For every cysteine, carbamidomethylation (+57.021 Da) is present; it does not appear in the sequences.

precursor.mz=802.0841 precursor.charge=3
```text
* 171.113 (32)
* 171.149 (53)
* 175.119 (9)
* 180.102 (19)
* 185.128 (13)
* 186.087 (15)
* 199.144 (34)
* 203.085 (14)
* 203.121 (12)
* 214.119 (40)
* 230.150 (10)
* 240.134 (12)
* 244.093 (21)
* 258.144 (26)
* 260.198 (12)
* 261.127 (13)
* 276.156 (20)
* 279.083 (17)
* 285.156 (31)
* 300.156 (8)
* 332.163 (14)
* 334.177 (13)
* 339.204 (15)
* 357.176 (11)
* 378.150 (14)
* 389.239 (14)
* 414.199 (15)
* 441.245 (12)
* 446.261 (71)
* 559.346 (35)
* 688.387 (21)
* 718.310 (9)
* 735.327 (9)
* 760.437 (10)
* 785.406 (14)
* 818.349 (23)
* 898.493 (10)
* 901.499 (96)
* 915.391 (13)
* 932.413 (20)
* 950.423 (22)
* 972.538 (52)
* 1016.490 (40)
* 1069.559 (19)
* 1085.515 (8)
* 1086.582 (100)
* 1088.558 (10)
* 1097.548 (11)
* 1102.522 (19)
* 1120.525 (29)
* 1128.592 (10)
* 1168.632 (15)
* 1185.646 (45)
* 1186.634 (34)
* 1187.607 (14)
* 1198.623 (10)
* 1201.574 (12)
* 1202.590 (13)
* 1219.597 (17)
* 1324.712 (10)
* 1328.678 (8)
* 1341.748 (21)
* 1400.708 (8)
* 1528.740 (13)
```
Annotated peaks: b2 at 171.113 | int. VV-CO at 171.149 | int. AI at 185.128 | int. NA at 186.087 | int. VV at 199.144 | int. VN at 214.119 | int. NE at 244.093 | y2-H2O at 258.144 | y2 at 276.156 | int. VNA at 285.156 | int. ELG at 300.156 | b3 at 334.177 | int. NEL at 357.176 | y3 at 389.239 | int. AVNE at 414.199 | y4 at 446.261 | y5 at 559.346 | y6 at 688.387 | b7-NH3 at 718.310 | b7 at 735.327 | y7-NH3 at 785.406 | y8 at 901.499 | b10-H2O at 932.413 | b10 at 950.423 | y9 at 972.538 | y10-NH3 at 1069.559 | y10 at 1086.582 | b12-H2O at 1102.522 | b12 at 1120.525 | y11-NH3 at 1168.632 | y11 at 1185.646 | b13-H2O at 1201.574 | b13 at 1219.597 | y13-NH3 at 1324.712 | y13 at 1341.748
Best candidate: GIYGTNEGSAIGVVNAVNELGLEK
Est. probability: 99%
Chemical formula: C104H170N28O37
Calculated mass: 2403.2282 Da
Intensity explained: 71%
Order taken from the database: G1-I2, G4-E7, G8-A10, V17-N18, E23-K24

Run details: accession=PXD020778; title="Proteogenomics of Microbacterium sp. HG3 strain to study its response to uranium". Sampled organism(s): Microbacterium sp. Sample conditions: strain: HG3. Proteolysis was carried out with trypsin. Measurements were performed with Q Exactive HF as the instrument.